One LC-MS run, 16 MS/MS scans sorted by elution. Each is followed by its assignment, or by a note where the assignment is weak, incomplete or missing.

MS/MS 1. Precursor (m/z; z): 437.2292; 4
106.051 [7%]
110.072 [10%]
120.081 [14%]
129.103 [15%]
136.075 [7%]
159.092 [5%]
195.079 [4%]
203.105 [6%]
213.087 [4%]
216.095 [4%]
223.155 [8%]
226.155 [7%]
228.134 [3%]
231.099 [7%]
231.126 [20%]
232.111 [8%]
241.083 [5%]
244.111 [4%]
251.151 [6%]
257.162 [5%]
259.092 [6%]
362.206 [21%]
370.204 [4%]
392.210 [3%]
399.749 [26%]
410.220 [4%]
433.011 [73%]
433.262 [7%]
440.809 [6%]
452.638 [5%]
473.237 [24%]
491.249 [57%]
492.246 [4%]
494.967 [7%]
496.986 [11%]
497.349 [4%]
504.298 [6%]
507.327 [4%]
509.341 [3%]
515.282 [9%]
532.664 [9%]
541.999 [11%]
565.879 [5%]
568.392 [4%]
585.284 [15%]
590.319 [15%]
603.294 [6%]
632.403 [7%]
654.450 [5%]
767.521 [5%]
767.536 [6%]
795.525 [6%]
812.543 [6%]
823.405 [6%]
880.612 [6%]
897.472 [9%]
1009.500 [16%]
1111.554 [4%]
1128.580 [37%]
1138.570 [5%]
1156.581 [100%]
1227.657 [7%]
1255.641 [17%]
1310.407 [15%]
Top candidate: GSKHLHYWFVESQK
Estimated confidence: 90%
Not ruled out: none
Mods: none | Molecular formula: C82H116N22O21 | Intensity explained: 52% | Residues the ladder does not order: G1-H4, L5-W8, S12-K14
Explained peaks: imm. H 110.072; imm. F 120.081; y1-18 129.103; imm. Y 136.075; imm. W 159.092; SQ internal 216.095; HL-28 internal 223.155; HL internal 251.151; y2-18 257.162; y3 362.206; b4-18 392.210; b4 410.220; y4-18 473.237; y4 491.249; y4 M+1 492.246; y5 590.319; y9-18^2 603.294; b8 1009.500; a9 1128.580; b9-18 1138.570; b9 1156.581; a10 1227.657; b10 1255.641

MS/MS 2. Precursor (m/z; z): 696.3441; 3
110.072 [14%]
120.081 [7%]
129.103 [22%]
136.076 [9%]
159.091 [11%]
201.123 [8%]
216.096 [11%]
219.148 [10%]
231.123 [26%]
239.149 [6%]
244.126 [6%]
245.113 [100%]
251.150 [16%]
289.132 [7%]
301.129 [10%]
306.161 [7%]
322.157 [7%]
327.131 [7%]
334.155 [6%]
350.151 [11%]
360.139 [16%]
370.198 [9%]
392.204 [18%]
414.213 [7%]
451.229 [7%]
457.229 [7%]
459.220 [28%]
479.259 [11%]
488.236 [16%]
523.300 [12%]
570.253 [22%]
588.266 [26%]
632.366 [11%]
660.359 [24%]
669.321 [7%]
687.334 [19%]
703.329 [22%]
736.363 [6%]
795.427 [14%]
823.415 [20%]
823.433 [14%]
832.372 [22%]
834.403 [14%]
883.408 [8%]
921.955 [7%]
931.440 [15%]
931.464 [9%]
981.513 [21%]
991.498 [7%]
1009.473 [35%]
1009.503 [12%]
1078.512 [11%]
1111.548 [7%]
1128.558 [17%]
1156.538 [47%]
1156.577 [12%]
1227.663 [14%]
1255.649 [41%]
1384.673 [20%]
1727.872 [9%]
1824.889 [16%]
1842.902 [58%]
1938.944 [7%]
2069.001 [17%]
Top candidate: GSKHLHYWFVESQKDPE
Estimated confidence: 99%
Not ruled out: none
Mods: none | Molecular formula: C96H135N25O28 | Intensity explained: 65% | Residues the ladder does not order: G1-L5, P16-E17
Explained peaks: imm. H 110.072; imm. F 120.081; imm. Y 136.076; imm. W 159.091; SQ internal 216.096; KD internal 244.126; y2 245.113; HL internal 251.150; HY internal 301.129; WF-28 internal 306.161; YW-28 internal 322.157; WF internal 334.155; YW internal 350.151; y3 360.139; b4-18 392.204; LHY internal 414.213; SQKD internal 459.220; y4 488.236; b5 523.300; a6 632.366; b6 660.359; y6 703.329; b12^2 736.363; a7 795.427; b7 823.415; y7 832.372; b15^2 921.955; y8 931.440; a8 981.513; b8-18 991.498; b8 1009.503; y9 1078.512; b9 1156.577; a10 1227.663; b10 1255.649; b11 1384.673; b14 1727.872; b15-18 1824.889; b15 1842.902

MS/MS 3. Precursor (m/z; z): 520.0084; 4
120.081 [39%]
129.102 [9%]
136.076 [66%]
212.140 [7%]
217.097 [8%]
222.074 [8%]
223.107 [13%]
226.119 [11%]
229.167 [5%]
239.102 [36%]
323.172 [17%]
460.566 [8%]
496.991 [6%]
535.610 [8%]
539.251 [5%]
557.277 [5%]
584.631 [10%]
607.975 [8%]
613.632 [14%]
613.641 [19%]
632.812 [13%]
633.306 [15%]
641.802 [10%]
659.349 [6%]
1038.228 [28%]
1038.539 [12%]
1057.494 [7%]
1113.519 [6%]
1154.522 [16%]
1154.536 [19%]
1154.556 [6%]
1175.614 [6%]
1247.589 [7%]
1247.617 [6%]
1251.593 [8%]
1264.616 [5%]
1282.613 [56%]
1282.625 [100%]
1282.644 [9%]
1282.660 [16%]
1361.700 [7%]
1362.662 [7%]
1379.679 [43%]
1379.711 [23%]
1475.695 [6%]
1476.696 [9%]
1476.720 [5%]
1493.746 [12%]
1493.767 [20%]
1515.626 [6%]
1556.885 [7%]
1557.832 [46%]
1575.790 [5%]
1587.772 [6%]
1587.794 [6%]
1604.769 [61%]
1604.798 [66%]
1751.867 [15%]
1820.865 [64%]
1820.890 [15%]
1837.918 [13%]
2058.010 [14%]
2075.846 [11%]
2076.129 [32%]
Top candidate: KPGNKERGWNDPPQFSYG
Estimated confidence: 90%
Not ruled out: none
Mods: none | Molecular formula: C93H133N27O28 | Intensity explained: 45% | Residues the ladder does not order: K1-D11, Y17-G18
Explained peaks: imm. F 120.081; imm. Y 136.076; PQ internal 226.119; y2 239.102; PPQ internal 323.172; b12^3 460.566; b14^3 535.610; PPQFS internal 557.277; b15^3 584.631; b16^3 613.632; b11-18^2 632.812; b11-17^2 633.306; b11^2 641.802; b11-18 1264.616; b11 1282.625; b12-18 1361.700; b12-17 1362.662; b12 1379.679; b13 1476.720; b14-17 1587.772; b14 1604.798; b15 1751.867; b16-18 1820.890

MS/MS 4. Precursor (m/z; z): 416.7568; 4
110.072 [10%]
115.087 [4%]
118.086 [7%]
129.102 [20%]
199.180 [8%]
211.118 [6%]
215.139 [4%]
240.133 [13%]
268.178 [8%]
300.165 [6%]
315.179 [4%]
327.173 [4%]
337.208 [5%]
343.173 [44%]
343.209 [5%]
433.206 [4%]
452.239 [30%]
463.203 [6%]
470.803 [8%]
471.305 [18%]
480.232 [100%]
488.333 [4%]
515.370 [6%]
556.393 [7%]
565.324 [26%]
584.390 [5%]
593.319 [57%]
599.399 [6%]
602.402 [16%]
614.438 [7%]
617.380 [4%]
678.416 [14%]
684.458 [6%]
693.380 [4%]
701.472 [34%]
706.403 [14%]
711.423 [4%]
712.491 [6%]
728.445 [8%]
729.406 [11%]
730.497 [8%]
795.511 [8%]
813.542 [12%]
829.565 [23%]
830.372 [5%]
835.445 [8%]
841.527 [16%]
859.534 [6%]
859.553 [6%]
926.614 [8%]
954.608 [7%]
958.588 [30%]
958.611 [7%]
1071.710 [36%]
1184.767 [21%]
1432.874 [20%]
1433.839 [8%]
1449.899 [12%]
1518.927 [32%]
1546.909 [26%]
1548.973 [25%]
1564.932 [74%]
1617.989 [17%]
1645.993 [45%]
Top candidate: DARHLIEKSVRKIV
Estimated confidence: 99%
Not ruled out: none
Mods: none | Molecular formula: C73H130N24O20 | Intensity explained: 53% | Residues the ladder does not order: A2-R3, R11-K12
Explained peaks: imm. H 110.072; y1 118.086; a3 315.179; b3 343.173; SVR internal 343.209; a4 452.239; b4-17 463.203; y8-18^2 470.803; KSVR internal 471.305; b4 480.232; y4 515.370; a5 565.324; b5 593.319; y5 614.438; a6 678.416; y6 701.472; b6 706.403; y7 829.565; b7 835.445; y8 958.611; y10 1184.767; b12 1433.839; a13 1518.927; b13 1546.909; y13 1548.973

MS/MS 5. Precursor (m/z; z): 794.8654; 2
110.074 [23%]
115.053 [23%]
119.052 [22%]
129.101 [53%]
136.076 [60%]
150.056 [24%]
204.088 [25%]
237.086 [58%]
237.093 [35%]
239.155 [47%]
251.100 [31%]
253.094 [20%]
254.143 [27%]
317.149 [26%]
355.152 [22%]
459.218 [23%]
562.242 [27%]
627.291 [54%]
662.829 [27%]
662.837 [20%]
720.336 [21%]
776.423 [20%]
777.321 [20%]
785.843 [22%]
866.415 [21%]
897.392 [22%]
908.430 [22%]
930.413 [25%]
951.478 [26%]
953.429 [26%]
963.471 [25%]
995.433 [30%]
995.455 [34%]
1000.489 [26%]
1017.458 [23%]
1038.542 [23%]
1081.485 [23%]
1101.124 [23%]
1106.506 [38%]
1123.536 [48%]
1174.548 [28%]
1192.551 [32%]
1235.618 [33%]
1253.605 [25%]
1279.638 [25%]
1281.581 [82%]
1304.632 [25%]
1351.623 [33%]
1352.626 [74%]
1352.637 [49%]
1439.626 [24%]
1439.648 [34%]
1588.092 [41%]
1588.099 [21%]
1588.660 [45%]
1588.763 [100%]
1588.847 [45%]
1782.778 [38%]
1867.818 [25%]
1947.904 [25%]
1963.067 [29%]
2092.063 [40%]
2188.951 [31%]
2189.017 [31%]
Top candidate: KENERFFGDSAASM
Estimated confidence: 90%
Not ruled out: none
Mods: none | Molecular formula: C67H101N19O24S | Intensity explained: 25% | Residues the ladder does not order: K1-F7, G8-D9, S10-A11
Explained peaks: y1 150.056; y2 237.093; SAAS internal 317.149; b3-17 355.152; b9^2 562.242; b13^2 720.336; parent-18^2 785.843; b7 951.478; b9-17 1106.506; b9 1123.536; b10-18 1192.551; a11 1253.605; b11 1281.581; b12 1352.626; b13 1439.648

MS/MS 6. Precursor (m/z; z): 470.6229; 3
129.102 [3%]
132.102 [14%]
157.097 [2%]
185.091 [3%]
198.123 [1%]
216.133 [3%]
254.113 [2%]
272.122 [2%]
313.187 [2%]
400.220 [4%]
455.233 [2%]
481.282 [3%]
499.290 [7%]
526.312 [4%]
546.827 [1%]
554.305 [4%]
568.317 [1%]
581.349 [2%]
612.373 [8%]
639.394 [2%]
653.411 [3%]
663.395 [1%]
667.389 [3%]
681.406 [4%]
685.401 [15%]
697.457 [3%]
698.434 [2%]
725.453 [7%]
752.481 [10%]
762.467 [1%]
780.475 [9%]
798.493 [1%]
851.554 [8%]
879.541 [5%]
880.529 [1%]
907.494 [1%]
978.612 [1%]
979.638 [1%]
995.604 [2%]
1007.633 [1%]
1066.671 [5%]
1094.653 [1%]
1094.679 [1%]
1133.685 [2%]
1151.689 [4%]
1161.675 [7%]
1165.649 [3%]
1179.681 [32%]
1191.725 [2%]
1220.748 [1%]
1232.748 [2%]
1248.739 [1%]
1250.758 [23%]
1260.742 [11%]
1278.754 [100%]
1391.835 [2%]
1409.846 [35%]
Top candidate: SPSKVILPRGGSVL
Estimated confidence: 99%
Not ruled out: none
Mods: none | Molecular formula: C63H112N18O18 | Intensity explained: 82% | Residues the ladder does not order: S1-P2, P8-R9
Explained peaks: y1 132.102; a2 157.097; b2 185.091; SK-18 internal 198.123; SK internal 216.133; b3-18 254.113; b3 272.122; PSK internal 313.187; b4 400.220; PRGGS internal 455.233; b5-18 481.282; b5 499.290; b11^2 546.827; PRGGSV internal 554.305; b12-18^2 581.349; b6 612.373; y13-17^2 653.411; y7-18 667.389; y7 685.401; a7 697.457; b7 725.453; y8-18 780.475; y8 798.493; b9 978.612; a12 1151.689; b12-18 1161.675; b12 1179.681; a13 1250.758; b13-18 1260.742; b13 1278.754; parent 1409.846

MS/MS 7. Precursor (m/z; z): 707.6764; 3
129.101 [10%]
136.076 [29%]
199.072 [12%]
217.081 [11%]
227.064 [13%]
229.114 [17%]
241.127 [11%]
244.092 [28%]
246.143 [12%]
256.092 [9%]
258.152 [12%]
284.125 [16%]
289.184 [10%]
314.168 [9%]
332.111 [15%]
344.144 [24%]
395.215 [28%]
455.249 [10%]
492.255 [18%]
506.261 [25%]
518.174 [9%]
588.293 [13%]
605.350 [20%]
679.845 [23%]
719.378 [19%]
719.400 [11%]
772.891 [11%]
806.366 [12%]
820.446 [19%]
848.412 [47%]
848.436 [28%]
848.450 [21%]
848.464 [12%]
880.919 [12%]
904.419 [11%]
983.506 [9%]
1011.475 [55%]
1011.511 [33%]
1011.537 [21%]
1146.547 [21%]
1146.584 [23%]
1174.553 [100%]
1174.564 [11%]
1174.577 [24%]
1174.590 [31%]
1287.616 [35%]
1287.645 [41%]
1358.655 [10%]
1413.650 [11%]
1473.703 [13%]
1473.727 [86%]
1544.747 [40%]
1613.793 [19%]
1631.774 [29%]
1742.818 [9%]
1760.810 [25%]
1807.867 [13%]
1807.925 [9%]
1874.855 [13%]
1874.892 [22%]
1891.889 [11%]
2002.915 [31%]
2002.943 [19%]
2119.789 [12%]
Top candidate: TRHPINEYYIADASEDQV
Estimated confidence: 99%
Not ruled out: none
Mods: none | Molecular formula: C92H137N25O33 | Intensity explained: 43% | Residues the ladder does not order: T1-R2, Q17-V18
Explained peaks: imm. Y 136.076; y2-17 229.114; b2-17 241.127; y2 246.143; b2 258.152; SED internal 332.111; y3-17 344.144; b3 395.215; b4 492.255; b8^2 506.261; b5 605.350; b11^2 679.845; b6 719.400; b13^2 772.891; a7 820.446; b7 848.436; b15^2 880.919; a8 983.506; b8 1011.511; b9 1174.564; b10 1287.645; b11 1358.655; b12 1473.703; b13 1544.747; b14-18 1613.793; b14 1631.774; b15-18 1742.818; b15 1760.810; y17-17 2002.915

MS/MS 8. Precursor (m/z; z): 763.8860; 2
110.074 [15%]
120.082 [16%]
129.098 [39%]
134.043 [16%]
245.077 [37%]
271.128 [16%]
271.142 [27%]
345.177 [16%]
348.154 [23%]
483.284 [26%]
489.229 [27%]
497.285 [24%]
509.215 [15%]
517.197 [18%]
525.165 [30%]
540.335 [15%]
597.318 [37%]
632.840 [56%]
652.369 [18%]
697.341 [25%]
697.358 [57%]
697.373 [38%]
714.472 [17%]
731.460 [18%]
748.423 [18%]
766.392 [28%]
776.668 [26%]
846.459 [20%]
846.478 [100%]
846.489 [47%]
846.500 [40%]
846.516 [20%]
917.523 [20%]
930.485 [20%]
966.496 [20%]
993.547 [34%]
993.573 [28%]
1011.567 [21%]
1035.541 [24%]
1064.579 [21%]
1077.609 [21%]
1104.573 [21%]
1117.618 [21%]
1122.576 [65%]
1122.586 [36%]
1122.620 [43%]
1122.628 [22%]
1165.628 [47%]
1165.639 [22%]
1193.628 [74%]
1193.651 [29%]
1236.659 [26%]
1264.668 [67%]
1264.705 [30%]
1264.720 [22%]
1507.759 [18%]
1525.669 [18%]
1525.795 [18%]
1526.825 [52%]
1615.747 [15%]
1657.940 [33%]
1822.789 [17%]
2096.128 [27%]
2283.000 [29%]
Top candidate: KVRAIYDFEAAED
Estimated confidence: 99%
Not ruled out: none
Mods: none | Molecular formula: C68H103N17O23 | Intensity explained: 35% | Residues the ladder does not order: K1-Y6
Explained peaks: imm. F 120.082; y1 134.043; y2-18 245.077; FEA internal 348.154; b8^2 497.285; b10^2 597.318; b11^2 632.840; b12^2 697.358; b6 731.460; b7 846.478; b8 993.547; b9-18 1104.573; b9 1122.586; a10 1165.639; b10 1193.628; a11 1236.659; b11 1264.668

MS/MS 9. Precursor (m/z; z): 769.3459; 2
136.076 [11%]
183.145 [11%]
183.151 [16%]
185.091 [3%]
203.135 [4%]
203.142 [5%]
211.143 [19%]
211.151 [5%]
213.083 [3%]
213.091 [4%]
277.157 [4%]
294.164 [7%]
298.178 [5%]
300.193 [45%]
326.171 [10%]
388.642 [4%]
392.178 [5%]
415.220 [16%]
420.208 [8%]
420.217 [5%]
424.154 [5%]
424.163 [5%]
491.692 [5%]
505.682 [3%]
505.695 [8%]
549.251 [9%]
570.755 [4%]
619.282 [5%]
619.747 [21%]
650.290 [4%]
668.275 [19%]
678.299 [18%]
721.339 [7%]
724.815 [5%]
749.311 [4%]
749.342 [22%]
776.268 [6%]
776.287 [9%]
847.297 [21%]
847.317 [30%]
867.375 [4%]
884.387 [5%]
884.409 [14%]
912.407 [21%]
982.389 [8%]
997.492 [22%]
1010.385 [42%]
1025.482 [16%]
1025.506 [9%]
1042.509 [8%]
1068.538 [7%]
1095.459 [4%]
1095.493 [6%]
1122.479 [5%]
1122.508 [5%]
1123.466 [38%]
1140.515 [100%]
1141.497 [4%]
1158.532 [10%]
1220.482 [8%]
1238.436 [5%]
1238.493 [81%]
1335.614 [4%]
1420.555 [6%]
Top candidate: ISVDLMDDYPASDP
Estimated confidence: 60%
Not ruled out: none
Explained peaks: imm. Y 136.076; y2-18 213.091; b3 300.193; b4 415.220; y9 1010.385; y10 1123.466; y11-18 1220.482; y11 1238.493

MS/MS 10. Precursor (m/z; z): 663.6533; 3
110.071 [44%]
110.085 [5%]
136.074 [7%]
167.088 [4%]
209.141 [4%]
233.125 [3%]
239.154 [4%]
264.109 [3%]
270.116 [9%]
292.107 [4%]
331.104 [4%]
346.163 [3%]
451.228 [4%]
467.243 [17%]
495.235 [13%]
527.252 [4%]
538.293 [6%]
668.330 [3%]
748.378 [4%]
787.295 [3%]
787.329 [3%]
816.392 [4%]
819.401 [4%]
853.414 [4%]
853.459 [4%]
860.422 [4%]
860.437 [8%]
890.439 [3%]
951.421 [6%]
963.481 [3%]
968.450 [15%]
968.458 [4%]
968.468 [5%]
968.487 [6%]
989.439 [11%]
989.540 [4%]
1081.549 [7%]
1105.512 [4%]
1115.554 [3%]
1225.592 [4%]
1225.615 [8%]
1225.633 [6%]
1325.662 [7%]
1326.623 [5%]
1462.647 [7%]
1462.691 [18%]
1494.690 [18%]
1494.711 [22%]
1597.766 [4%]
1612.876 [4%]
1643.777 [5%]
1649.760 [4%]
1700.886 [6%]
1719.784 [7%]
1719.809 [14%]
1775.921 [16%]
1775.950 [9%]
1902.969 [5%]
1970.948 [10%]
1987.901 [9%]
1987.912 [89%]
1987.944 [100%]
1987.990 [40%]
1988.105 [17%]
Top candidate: (-17.03)-QFVHPEHRSFVDLSGHN
Estimated confidence: 90%
Not ruled out: none
Mods: cyclisation to pyroglutamate on the N-terminus | Molecular formula: C89H125N27O26 | Intensity explained: 22% | Residues the ladder does not order: Q1-V3, P5-D12, L13-G15, H16-N17
Explained peaks: imm. H 110.071; y2 270.116; a4 467.243; b4 495.235; y5 527.252; y14^2 816.392; b15^2 860.422; b12 1462.691; y13 1494.711; b15 1719.809

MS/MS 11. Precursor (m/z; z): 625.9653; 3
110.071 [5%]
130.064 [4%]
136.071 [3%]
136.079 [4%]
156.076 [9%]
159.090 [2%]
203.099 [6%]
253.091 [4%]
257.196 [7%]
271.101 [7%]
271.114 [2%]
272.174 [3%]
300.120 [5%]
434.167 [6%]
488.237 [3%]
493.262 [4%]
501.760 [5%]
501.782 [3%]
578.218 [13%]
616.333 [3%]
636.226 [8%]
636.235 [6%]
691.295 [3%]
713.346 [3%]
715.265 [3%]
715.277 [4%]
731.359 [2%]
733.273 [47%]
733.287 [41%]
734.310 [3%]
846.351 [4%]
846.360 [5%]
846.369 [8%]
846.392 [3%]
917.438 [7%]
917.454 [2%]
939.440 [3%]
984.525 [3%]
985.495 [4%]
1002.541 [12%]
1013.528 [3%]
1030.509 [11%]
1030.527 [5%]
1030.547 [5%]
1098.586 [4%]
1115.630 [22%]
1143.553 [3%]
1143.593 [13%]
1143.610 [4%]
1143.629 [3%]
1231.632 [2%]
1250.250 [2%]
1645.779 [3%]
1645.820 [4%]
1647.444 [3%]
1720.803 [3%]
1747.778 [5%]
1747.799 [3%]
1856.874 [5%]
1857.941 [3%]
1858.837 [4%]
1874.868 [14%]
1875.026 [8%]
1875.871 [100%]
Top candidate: KEETKDWILPSDYDH
Estimated confidence: 99%
Not ruled out: none
Mods: none | Molecular formula: C84H122N20O29 | Intensity explained: 49% | Residues the ladder does not order: E2-T4, S11-D12
Explained peaks: imm. H 110.071; y1 156.076; imm. W 159.090; y2-18 253.091; y2 271.101; PSD internal 300.120; y3 434.167; b4 488.237; PSDYD internal 578.218; b5 616.333; y5 636.226; b6-18 713.346; y6-18 715.265; b6 731.359; y6 733.273; y7 846.360; b7 917.438; b8 1030.527; b9 1143.610; b14 1720.803; y14 1747.778; parent 1875.871

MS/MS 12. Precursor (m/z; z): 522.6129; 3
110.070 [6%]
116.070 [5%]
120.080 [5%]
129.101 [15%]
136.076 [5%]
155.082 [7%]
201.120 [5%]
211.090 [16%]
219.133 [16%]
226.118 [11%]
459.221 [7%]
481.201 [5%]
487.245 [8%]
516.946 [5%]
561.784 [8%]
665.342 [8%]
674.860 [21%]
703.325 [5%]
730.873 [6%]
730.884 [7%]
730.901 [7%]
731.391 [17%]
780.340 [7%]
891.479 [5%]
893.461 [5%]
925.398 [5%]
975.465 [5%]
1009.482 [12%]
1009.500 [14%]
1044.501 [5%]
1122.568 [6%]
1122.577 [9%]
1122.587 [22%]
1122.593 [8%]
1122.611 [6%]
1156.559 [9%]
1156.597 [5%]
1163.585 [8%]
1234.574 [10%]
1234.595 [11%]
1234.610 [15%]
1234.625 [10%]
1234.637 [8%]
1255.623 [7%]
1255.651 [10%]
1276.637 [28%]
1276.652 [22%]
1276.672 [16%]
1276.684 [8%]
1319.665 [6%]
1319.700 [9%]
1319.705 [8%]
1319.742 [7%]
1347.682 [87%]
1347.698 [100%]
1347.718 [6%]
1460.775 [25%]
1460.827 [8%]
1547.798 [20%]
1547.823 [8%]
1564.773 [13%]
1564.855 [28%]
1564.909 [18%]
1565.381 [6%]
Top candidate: TKAVEHLDDLPGALS
Estimated confidence: 90%
Not ruled out: none
Mods: none | Molecular formula: C68H112N18O24 | Intensity explained: 31% | Residues the ladder does not order: T1-D9, P11-G12
Explained peaks: imm. H 110.070; y2-18 201.120; y2 219.133; PGA internal 226.118; HLDD internal 481.201; parent-17^3 516.946; b10^2 561.784; b13-18^2 665.342; b14^2 730.884; b9 1009.500; b10 1122.577; b12 1276.652; a13 1319.700; b13 1347.698; b14 1460.775

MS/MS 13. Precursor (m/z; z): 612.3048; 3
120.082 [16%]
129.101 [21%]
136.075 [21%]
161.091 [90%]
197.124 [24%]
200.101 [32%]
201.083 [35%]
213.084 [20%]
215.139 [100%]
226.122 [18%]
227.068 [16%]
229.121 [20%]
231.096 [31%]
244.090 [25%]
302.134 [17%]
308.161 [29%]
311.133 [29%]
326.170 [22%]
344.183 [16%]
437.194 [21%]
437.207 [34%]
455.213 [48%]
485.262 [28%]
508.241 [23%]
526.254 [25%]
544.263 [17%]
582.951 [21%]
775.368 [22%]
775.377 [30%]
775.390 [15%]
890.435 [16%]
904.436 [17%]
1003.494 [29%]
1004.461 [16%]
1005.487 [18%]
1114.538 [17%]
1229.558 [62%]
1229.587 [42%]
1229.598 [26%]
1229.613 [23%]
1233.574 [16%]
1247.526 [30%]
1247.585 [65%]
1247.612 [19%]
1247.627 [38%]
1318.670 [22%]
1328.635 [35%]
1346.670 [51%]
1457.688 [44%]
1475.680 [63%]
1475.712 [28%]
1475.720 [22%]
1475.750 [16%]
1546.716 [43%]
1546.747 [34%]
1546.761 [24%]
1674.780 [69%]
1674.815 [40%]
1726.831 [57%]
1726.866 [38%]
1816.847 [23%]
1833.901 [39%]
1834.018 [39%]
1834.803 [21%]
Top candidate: ELTEAQKGFQDVEAQAA
Estimated confidence: 90%
Not ruled out: none
Mods: none | Molecular formula: C78H123N21O30 | Intensity explained: 38% | Residues the ladder does not order: E1-T3, E4-A5, Q6-D11
Explained peaks: imm. F 120.082; y2 161.091; a2 215.139; TEA internal 302.134; b3-18 326.170; b3 344.183; b4-18 455.213; b5-18 526.254; b5 544.263; b10-18 1114.538; b11-18 1229.587; b11 1247.585; a12 1318.670; b12-18 1328.635; b12 1346.670; b13-18 1457.688; b13 1475.712; b14 1546.747; b15 1674.780

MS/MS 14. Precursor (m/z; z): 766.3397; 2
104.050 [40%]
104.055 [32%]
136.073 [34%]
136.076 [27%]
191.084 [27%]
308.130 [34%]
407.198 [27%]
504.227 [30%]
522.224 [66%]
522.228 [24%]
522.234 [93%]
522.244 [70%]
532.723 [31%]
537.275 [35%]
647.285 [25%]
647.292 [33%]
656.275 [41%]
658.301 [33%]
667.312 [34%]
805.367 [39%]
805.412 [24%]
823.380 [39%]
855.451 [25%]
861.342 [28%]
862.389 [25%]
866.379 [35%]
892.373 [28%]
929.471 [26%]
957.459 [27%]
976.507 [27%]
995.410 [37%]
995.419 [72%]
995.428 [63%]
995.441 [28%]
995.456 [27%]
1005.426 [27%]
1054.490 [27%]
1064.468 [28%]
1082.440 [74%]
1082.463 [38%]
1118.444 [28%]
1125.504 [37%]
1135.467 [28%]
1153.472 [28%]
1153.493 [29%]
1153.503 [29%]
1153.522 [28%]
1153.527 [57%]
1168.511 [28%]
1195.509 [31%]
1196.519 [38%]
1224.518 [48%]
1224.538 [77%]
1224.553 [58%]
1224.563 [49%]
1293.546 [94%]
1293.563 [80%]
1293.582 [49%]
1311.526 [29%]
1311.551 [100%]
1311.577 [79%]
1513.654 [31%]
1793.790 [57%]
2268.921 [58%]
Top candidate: ENERFFGDSAASMA
Estimated confidence: 90%
Not ruled out: none
Mods: none | Molecular formula: C64H94N18O24S | Intensity explained: 30% | Residues the ladder does not order: E1-F6, G7-D8, M13-A14
Explained peaks: imm. M 104.055; y3 308.130; b9-18^2 532.723; b12-18^2 647.285; b12^2 656.275; b5-18 658.301; b6-18 805.367; b6 823.380; b7-18 862.389; b8 995.419; b9-18 1064.468; b9 1082.463; a10 1125.504; b10-18 1135.467; b10 1153.493; b11 1224.538; b12-18 1293.546; b12 1311.551

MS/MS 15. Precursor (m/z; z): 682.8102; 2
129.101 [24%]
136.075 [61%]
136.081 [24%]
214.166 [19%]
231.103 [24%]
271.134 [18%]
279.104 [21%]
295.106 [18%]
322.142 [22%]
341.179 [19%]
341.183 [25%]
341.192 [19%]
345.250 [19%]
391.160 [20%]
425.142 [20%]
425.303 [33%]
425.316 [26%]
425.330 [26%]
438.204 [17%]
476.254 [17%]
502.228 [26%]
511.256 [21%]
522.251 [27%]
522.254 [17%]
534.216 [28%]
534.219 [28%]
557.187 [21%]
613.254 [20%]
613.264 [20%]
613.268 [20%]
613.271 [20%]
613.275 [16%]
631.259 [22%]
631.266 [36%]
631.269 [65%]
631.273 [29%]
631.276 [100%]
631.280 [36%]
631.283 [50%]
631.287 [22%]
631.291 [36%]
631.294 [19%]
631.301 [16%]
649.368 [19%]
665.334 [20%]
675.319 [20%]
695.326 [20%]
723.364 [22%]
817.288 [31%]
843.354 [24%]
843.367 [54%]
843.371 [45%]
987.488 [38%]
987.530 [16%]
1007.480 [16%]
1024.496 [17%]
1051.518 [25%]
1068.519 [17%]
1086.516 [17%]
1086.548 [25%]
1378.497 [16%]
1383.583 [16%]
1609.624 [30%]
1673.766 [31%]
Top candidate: SITGYPDPPGTME
Estimated confidence: 90%
Not ruled out: none
Mods: none | Molecular formula: C59H89N13O22S | Intensity explained: 20% | Residues the ladder does not order: S1-Y5, P6-D7, P9-T11, M12-E13
Explained peaks: imm. Y 136.075; y2 279.104; b4-18 341.183; b5 522.254; y5 534.219; y6-18 613.264; y6 631.276; y8 843.354; b11-18 1068.519; b11 1086.516

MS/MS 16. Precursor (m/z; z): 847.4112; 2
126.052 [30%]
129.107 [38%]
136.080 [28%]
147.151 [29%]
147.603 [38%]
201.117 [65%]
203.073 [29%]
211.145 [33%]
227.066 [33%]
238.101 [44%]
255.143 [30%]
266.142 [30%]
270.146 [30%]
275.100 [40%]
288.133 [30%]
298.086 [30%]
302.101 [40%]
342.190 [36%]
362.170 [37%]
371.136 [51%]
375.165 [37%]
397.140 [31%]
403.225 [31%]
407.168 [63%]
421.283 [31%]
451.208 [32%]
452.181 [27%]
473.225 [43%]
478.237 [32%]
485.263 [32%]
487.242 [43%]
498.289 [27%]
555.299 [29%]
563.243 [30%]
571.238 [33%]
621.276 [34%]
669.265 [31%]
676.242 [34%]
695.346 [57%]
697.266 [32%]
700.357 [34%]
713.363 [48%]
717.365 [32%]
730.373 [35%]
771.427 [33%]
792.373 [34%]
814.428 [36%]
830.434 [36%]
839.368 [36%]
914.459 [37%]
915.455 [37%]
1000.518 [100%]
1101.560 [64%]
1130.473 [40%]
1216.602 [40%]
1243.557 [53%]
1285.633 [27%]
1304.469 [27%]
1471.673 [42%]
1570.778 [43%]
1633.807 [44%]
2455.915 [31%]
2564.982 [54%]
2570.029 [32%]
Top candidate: DLIDKQTWTDEGSVS
Estimated confidence: 90%
Not ruled out: none
Mods: none | Molecular formula: C72H112N18O29 | Intensity explained: 24% | Residues the ladder does not order: D1-I3, D4-Q6, E11-S15
Explained peaks: a2 201.117; DEG internal 302.101; b3 342.190; b6-18 695.346; b6 713.363; b7 814.428; b8 1000.518; b9 1101.560; b10 1216.602; b13-18 1471.673; b14-18 1570.778

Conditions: The sample was sourced from Homo sapiens. Conditions of this sample: run type: fraction series; strain: IHW09061; material: HLA-homozygous B lymphoblastoid cells; medium: RPMI with 15% fetal bovine serum and sodium pyruvate; extract: HLA-DQ-bound peptides (SPVL3 antibody affinity eluate); fraction: RP-HPLC fraction 20. These are peptides measured without any protease digest. Instrument used: TripleTOF 5600.